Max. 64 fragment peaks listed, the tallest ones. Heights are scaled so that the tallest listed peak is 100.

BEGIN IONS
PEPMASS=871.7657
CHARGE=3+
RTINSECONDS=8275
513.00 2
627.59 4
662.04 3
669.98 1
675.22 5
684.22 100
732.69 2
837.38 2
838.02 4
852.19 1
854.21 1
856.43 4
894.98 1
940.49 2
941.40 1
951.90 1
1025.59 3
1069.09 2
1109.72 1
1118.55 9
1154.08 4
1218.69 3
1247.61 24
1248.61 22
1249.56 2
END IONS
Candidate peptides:
  [+229.1629]-ERPEAPDQTLPPLNNFSVAEC[+57.0215] [0.90]
Modifications: a TMT 6/10/11-plex tag on the N-terminus and carbamidomethylation on C21 | Elemental formula: C110[13C]4H178N29[15N]O38S | Precursor error: +0.3 ppm | Bonds covered: 4 of 20 | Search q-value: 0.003 | Protein: RAC-beta serine/threonine-protein kinase (AKT2, P31751) | Residues the ladder does not order: E1-T9, P11-V18, E20-C21
Matched peaks:
627.59 b9 2+
684.22 b10 2+
1118.55 b18 2+
1154.08 b19 2+
1247.61 y11
1248.61 y11 isotope

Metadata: Sample origin: Homo sapiens. The sample: run type: fraction series; strain: Jurkat; material: cells; health: T-cell acute lymphoblastic leukemia cell line; time: 4 hours; tmt channels: vehicle (DMSO) x3, ALV1 1 µM, ALV2 1 µM; fraction: 15. Protease used: trypsin. Instrument and fragmentation method: Orbitrap Fusion Lumos, CID. Fragment m/z values are accurate only to about 0.5.